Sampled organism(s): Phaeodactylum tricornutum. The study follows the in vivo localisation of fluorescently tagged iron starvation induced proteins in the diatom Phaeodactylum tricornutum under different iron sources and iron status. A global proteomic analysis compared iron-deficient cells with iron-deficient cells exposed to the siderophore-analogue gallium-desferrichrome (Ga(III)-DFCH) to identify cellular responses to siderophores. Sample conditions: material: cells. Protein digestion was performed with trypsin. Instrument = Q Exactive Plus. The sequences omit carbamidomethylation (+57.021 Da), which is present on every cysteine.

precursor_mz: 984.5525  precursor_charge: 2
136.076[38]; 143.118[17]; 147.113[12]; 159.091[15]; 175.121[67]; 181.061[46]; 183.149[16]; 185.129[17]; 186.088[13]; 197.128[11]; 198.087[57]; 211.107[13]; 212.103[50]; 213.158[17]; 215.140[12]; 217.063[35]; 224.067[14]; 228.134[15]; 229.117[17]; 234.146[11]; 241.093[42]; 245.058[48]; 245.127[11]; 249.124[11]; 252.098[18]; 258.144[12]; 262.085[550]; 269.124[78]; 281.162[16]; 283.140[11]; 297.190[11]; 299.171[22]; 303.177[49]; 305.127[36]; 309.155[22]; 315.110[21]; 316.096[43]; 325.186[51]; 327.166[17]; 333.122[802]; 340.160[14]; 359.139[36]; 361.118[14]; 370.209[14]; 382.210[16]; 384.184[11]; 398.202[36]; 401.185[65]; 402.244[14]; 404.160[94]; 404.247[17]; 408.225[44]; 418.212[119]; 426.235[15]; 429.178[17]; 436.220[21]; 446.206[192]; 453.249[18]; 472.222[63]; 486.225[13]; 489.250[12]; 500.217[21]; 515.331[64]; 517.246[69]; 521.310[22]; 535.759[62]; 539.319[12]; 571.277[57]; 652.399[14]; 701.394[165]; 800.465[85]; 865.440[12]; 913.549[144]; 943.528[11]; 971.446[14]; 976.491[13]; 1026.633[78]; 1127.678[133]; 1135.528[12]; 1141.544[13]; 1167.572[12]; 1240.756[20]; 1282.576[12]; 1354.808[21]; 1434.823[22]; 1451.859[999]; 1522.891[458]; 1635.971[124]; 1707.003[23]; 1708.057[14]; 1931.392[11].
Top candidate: M(ox)NAIAPNLTILVGELVGAR
Match confidence: high
Alternative assignments: n/a
Monoisotopic mass: 1967.0874 Da
Share of listed intensity explained: 82%
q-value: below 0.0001
Protein: Nop domain-containing protein (PHATRDRAFT_19552, B7FW92)
Taxon: Phaeodactylum tricornutum
Stretches of unproven order: M1-N2, G13-E14, G17-A18
Interpreted peaks: [(175.12, "y1+"), (185.13, "internal AI"), (186.09, "internal NA"), (197.13, "internal LT-H2O"), (198.09, "b2-CH4SO+"), (212.10, "internal PN"), (213.16, "internal LV"), (215.14, "internal LT"), (228.13, "internal NL"), (245.06, "b2-NH3+"), (262.09, "b2+"), (269.12, "b3-CH4SO+"), (283.14, "internal APN"), (299.17, "internal NAI"), (303.18, "y3+"), (305.13, "a3+"), (315.11, "b3-H2O+"), (316.10, "b3-NH3+"), (325.19, "internal PNL"), (333.12, "b3+"), (370.21, "internal NAIA"), (382.21, "b4-CH4SO+"), (402.24, "y4+"), (418.21, "a4+"), (426.24, "internal PNLT"), (429.18, "b4-NH3+"), (446.21, "b4+"), (453.25, "b5-CH4SO+"), (489.25, "a5+"), (500.22, "b5-NH3+"), (515.33, "y5+"), (517.25, "b5+"), (539.32, "internal PNLTI"), (652.40, "internal PNLTIL"), (701.39, "y7+"), (800.47, "y8+"), (913.55, "y9+"), (1026.63, "y10+"), (1127.68, "y11+"), (1240.76, "y12+"), (1354.81, "y13+"), (1434.82, "y14-NH3+"), (1451.86, "y14+"), (1522.89, "y15+"), (1635.97, "y16+"), (1707.00, "y17+")]